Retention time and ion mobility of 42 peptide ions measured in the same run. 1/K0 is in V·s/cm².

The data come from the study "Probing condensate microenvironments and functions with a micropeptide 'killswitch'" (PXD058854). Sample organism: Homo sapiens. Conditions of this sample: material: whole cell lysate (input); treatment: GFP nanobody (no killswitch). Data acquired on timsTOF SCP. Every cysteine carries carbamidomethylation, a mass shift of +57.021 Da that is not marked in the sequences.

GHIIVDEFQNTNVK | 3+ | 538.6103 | 29.7 min | 0.815
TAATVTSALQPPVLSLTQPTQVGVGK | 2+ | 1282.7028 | 49.6 min | 1.362
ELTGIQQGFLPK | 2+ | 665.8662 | 39.1 min | 0.968
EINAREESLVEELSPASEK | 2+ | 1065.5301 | 37.4 min | 1.215
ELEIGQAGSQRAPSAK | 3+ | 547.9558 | 19.2 min | 0.882
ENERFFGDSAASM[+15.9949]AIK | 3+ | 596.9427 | 34.1 min | 0.875
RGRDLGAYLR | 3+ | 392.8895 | 20.0 min | 0.773
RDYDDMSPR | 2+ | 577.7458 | 13.8 min | 0.914
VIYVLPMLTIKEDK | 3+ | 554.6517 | 49.8 min | 0.869
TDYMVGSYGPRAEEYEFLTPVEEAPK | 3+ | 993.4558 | 45.2 min | 1.048
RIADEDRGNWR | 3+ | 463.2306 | 13.5 min | 0.761
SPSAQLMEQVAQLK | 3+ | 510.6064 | 41.6 min | 0.791
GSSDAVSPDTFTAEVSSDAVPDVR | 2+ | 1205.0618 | 42.0 min | 1.276
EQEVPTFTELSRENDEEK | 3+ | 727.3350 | 32.3 min | 0.943
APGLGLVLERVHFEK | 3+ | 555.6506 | 42.6 min | 0.795
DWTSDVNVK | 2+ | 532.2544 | 27.6 min | 0.853
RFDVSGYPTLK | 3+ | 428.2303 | 30.4 min | 0.787
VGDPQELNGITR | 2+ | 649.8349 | 25.0 min | 0.944
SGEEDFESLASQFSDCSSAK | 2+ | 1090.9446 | 42.8 min | 1.230
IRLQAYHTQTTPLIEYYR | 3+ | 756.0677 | 35.9 min | 0.940
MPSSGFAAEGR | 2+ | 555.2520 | 19.4 min | 0.863
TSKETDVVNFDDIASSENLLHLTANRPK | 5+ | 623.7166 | 45.0 min | 0.885
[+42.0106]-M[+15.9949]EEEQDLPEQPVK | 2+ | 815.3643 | 26.8 min | 1.073
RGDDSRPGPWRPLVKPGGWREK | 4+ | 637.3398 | 25.2 min | 0.913
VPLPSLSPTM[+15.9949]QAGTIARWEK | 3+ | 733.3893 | 41.6 min | 0.980
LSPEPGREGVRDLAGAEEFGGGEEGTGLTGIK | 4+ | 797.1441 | 37.6 min | 1.056
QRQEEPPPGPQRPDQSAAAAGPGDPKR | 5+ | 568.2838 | 14.2 min | 0.905
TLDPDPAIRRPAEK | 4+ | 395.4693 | 18.5 min | 0.765
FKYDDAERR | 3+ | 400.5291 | 12.4 min | 0.725
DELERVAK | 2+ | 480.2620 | 14.2 min | 0.830
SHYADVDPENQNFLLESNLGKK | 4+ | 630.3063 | 35.8 min | 0.875
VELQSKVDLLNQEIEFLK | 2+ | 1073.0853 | 50.3 min | 1.266
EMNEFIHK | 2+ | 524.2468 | 19.6 min | 0.840
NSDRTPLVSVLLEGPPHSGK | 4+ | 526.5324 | 41.4 min | 0.845
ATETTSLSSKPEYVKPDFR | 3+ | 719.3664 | 26.3 min | 0.999
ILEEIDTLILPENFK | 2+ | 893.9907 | 56.7 min | 1.132
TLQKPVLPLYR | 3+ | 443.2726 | 33.9 min | 0.799
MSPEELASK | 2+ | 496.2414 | 20.6 min | 0.806
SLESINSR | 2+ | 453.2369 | 15.6 min | 0.793
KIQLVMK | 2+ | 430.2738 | 21.9 min | 0.771
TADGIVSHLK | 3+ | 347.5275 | 20.9 min | 0.700
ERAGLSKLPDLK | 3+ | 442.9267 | 24.5 min | 0.783